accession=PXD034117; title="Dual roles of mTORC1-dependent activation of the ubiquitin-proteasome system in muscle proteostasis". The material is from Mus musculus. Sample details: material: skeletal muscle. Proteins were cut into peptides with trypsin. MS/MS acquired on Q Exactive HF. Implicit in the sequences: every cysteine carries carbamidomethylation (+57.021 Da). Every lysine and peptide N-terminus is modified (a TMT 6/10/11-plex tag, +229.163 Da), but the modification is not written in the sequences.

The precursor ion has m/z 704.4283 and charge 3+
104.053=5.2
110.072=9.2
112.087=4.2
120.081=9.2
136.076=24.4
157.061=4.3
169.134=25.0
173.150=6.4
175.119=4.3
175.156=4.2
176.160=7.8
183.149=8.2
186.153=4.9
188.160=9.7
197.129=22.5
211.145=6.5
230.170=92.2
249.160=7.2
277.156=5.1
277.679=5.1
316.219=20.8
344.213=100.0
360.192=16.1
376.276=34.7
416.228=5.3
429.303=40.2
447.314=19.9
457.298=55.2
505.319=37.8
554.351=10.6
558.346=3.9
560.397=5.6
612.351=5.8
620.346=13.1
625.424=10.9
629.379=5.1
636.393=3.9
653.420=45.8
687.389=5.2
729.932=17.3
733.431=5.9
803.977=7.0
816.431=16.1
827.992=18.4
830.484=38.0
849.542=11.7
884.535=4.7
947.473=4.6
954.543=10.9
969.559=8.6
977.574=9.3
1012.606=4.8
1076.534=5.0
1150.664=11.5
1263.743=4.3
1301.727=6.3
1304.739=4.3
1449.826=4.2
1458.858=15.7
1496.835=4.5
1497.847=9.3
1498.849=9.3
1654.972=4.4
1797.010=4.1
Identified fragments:
376.276	y_1
505.319	y_2
620.346	y_3
733.431	y_4
830.484	y_5
1458.858	y_10
729.932	y_10^2
1654.972	y_12
827.992	y_12^2
884.535	y_13^2
344.213	b_1
457.298	b_2
554.351	b_3
653.420	b_4
849.542	b_6
1012.606	b_7
803.977	b_12^2
969.559	y_6-17
636.393	b_4-17
316.219	a_1
429.303	a_2
625.424	a_4
169.134	int. PV-28
183.149	int. LP-28
197.129	int. PV
211.145	int. LP
249.160	int. YL-28
277.156	int. YL
360.192	int. PVY
629.379	int. PVYLR
112.087	imm. R-17
136.076	imm. Y
230.170	intact tag
Sequence: NLPVPVYLRPLDEK (prob. 99%)
Molecular formula: C93[13C]8H165N21[15N]2O25
Calculated monoisotopic mass: 2110.2556 Da
Precursor mass error: +3.5 ppm
Cleavages seen: 11 of 13
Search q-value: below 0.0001
From protein: C-Jun-amino-terminal kinase-interacting protein 4 (Spag9, Q58A65)
Protein positions: 668-681
Organism: Mus musculus
Measured neutral mass: 2110.263 Da
Residues whose order the peaks leave open: P5-V6, L8-R9
Apparently also in the isolation window: NLTEEM(ox)AGLDETIAK, 3+, precursor 703.71. Ions: y_2 447.314, b_3 558.346, y_3 560.397, b_4 687.389, b_5 816.431